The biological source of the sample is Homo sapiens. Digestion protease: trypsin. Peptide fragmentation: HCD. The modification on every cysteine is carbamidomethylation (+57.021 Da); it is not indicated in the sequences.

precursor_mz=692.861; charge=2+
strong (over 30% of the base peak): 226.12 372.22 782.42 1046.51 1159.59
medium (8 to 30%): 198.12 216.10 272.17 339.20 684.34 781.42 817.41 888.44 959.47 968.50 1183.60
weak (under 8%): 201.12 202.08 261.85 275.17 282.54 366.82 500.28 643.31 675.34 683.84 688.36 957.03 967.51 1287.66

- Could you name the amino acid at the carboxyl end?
  That is lysine (K).

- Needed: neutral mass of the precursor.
  A neutral mass of 1383.707 Da follows from (m/z − 1.00728) × 2.

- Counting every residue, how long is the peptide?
  Number of residues: 13.

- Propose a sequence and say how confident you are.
  PQISAAQ[Deamidated]STQPQK (98%)

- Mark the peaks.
  198.12 a2; 201.12 internal IS; 226.12 b2; 275.17 y2; 339.20 b3; 372.22 y3; 500.28 y4; 683.84 precursor-H2O 2+; 684.34 precursor-NH3 2+; 688.36 y6; 817.41 y7; 888.44 y8; 959.47 y9; 1046.51 y10; 1159.59 y11; 1287.66 y12

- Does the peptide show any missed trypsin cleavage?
  Missed cleavages: none.

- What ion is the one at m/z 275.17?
  m/z 275.17 represents y2, namely the last 2 residues (QK), charge 1+.

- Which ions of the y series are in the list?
  y2, y3, y4, y6, y7, y8, y9, y10, y11 and y12.